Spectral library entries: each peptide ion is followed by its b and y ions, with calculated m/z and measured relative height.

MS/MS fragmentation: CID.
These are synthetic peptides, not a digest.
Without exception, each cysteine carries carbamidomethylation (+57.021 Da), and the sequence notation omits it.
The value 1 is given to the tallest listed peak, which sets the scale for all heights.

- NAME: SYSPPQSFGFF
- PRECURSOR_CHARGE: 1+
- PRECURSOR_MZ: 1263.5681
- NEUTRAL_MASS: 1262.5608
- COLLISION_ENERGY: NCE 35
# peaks
660.299 [0.030] <b6>
747.331 [0.040] <b7>
829.388 [0.050] <y7>
894.399 [0.120] <b8>
926.441 [1.000] <y8>
951.421 [0.040] <b9>
1013.473 [0.260] <y9>
1098.489 [0.240] <b10>

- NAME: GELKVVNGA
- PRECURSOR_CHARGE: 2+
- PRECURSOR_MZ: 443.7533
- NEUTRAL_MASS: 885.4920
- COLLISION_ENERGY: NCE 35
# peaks
147.076 [0.100] <y2>
187.071 [0.350] <b2>
261.119 [0.360] <y3>
264.163 [0.050] <b5^2+>
294.179 [0.030] <y6^2+>
300.155 [0.180] <b3>
350.721 [0.070] <y7^2+>
360.188 [0.080] <y4>
370.719 [0.190] <b7^2+>
399.229 [1.000] <b8^2+>
415.243 [0.180] <y8^2+>
428.250 [0.210] <b4>
459.256 [0.130] <y5>
527.319 [0.190] <b5>
587.351 [0.270] <y6>
626.387 [0.760] <b6>
700.435 [0.510] <y7>
740.430 [0.320] <b7>
797.452 [0.110] <b8>

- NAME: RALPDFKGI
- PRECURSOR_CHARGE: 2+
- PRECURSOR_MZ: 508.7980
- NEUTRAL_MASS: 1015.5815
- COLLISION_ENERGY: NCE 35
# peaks
189.123 [0.050] <y2>
228.146 [0.010] <b2>
277.158 [0.020] <b5^2+>
317.218 [0.060] <y3>
341.230 [0.210] <b3>
414.740 [0.020] <b7^2+>
430.747 [0.010] <y8^2+>
443.251 [0.260] <b8^2+>
464.287 [0.450] <y4>
553.309 [1.000] <b5>
676.366 [0.050] <y6>
700.378 [0.660] <b6>
828.473 [0.190] <b7>

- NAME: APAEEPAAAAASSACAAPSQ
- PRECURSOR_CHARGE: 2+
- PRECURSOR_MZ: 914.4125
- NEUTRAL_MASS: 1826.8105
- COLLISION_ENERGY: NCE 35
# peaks
331.161 [0.530] <y3>
369.177 [0.030] <b4>
402.198 [0.110] <y4>
473.235 [0.040] <y5>
498.219 [0.070] <b5>
633.266 [0.120] <y6>
666.309 [0.050] <b7>
704.303 [0.070] <y7>
737.346 [0.100] <b8>
791.335 [0.120] <y8>
808.384 [0.190] <b9>
878.367 [0.220] <y9>
879.421 [0.300] <b10>
949.404 [0.180] <y10>
950.458 [0.340] <b11>
1020.441 [0.200] <y11>
1037.490 [0.120] <b12>
1091.479 [0.090] <y12>
1124.522 [0.050] <b13>
1162.516 [0.040] <y13>
1195.559 [0.140] <b14>
1330.606 [0.090] <y15>
1355.590 [0.050] <b15>
1426.627 [0.200] <b16>
1459.648 [0.030] <y16>
1497.664 [1.000] <b17>
1681.749 [0.020] <b19>

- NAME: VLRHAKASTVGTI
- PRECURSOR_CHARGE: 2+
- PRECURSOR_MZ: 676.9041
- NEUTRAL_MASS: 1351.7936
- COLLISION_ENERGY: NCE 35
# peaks
353.230 [0.044] <b6^2+>
369.261 [0.189] <b3>
389.239 [0.044] <y4>
424.248 [0.022] <y9^2+>
432.264 [0.056] <b8^2+>
482.788 [0.156] <b9^2+>
490.287 [0.044] <y5>
492.777 [0.033] <y10^2+>
506.320 [0.233] <b4>
532.322 [0.911] <b10^2+>
560.833 [0.433] <b11^2+>
570.828 [0.211] <y11^2+>
577.357 [0.422] <b5>
611.357 [1.000] <b12^2+>
627.370 [0.200] <y12^2+>
648.356 [0.144] <y7>
705.452 [0.489] <b6>
776.489 [0.500] <b7>
847.488 [0.078] <y9>
863.521 [0.167] <b8>
964.569 [0.144] <b9>
984.547 [0.100] <y10>
1063.637 [0.044] <b10>
1120.659 [0.067] <b11>

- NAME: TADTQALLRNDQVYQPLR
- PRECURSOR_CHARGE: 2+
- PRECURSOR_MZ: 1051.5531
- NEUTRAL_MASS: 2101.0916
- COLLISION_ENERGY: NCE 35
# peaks
385.256 [0.030] <y3>
513.314 [0.010] <y4>
676.378 [0.030] <y5>
701.346 [0.010] <b7>
757.926 [0.010] <y12^2+>
775.446 [0.020] <y6>
793.444 [0.020] <y13^2+>
857.473 [0.020] <y14^2+>
903.505 [0.380] <y7>
907.997 [1.000] <y15^2+>
965.511 [0.050] <y16^2+>
970.532 [0.020] <b9>
1001.029 [0.010] <y17^2+>
1018.532 [0.020] <y8>
1132.575 [0.060] <y9>
1199.601 [0.310] <b11>
1327.660 [0.010] <b12>
1426.729 [0.020] <b13>
1589.792 [0.020] <b14>
1717.850 [0.040] <b15>
1927.987 [0.010] <b17>